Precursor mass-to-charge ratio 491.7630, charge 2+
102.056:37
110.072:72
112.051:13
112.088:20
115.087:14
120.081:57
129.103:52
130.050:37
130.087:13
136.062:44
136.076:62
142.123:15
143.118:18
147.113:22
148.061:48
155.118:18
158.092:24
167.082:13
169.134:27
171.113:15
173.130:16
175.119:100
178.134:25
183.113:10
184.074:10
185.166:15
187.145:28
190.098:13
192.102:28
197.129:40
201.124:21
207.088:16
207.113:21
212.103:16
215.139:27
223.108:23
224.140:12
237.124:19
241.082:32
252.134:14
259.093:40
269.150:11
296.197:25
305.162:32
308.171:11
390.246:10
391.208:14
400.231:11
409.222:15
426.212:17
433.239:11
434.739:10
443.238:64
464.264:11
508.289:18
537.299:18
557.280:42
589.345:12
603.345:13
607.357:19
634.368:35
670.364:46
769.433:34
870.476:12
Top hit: GLHTVVVEE (prob. 99%)
Mods: none
Formula: C43H71N11O15
Error: -1.7 ppm
Intensity explained: 22%
Taxon: Neurospora crassa
Order taken from the database: G1-L2, V7-E8
Labelled peaks:
148.061,y1 +E
171.113,b2 +GL
308.171,b3 +H
409.222,b4 +T
508.289,b5 +V
607.357,b6 +V
130.050,y1-H2O
259.093,y2-H2O
391.208,b4-H2O
589.345,b6-H2O
143.118,a2
102.056,immonium E
110.072,immonium H

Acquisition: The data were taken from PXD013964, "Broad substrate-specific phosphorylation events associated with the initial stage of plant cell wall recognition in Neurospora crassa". The material is from Neurospora crassa. Sample conditions: strain: FGSC 2489; genotype: wild type; medium: Vogel's salts, pre-grown on 2% sucrose; treatment: glucomannodextrins; dose: 2 mM; time: 2 minute; extract: IMAC phosphopeptide enrichment. The protease used was trypsin. Spectrometer: Q Exactive.